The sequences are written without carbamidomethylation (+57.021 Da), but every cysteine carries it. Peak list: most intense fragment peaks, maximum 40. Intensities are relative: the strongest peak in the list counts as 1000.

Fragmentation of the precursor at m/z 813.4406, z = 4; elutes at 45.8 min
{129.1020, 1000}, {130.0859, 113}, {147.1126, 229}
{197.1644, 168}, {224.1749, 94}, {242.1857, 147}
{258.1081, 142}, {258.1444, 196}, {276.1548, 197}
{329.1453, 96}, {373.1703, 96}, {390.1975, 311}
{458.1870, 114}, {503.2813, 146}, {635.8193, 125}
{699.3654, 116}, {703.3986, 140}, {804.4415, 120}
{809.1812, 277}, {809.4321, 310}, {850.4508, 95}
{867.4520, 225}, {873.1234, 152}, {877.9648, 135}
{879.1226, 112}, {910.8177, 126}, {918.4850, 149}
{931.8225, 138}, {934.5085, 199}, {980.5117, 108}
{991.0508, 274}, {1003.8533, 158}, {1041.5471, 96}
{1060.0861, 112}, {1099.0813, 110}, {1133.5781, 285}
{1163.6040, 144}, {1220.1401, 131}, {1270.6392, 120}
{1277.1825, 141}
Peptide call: KLAEQELIETSERVQLLHSQNTSLINQ(+0.98)K
Estimated probability: 0.90
Other possibilities: KLAEQELIETSERVQLLHSQNTSLIN(+0.98)QK (prob. 0.10)
Localization is not certain.
Modified residues: deamidation on Q27
Molecular formula: C139H236N40O49
Calculated mass: 3249.7205 Da
Precursor error: +3.9 ppm
Intensity explained: 82%
Bond coverage: 18 of 27
Observed mass: 3249.733 Da
Order not shown by the fragments: A3-E6, T10-Q15, S19-Q20
Annotation for the first candidate: y1-H2O 129.1020; y1-NH3 130.0859; y1 147.1126; b2-H2O 224.1749; b2 242.1857; int EQ 258.1081; y2-H2O 258.1444; y2 276.1548; int AEQ 329.1453; y3-NH3 373.1703; y3 390.1975; int AEQE 458.1870; y4 503.2813; y11++ 635.8193; b6 699.3654; y6 703.3986; y7 804.4415; prec-NH3++++ 809.1812; prec-NH3++++ isotope 809.4321; b15++ 877.9648; b23+++ 879.1226; y8 918.4850; b16++ 934.5085; b17++ 991.0508; y26+++ 1003.8533; y27+++ 1041.5471; y19++ 1099.0813; y10 1133.5781; y20++ 1163.6040; y21++ 1220.1401; y11 1270.6392

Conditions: Source species: Homo sapiens. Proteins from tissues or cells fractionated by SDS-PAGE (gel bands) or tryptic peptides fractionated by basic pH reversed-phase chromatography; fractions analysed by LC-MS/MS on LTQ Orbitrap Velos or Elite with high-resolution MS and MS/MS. Sample conditions: clinical group: histologically normal; time: fetal; material: heart; extract: basic reversed-phase peptide fractionation; method: basic reversed-phase fractionation, LTQ Orbitrap Elite; fraction: 04. For digestion, trypsin was used. Fragment ions were generated by HCD.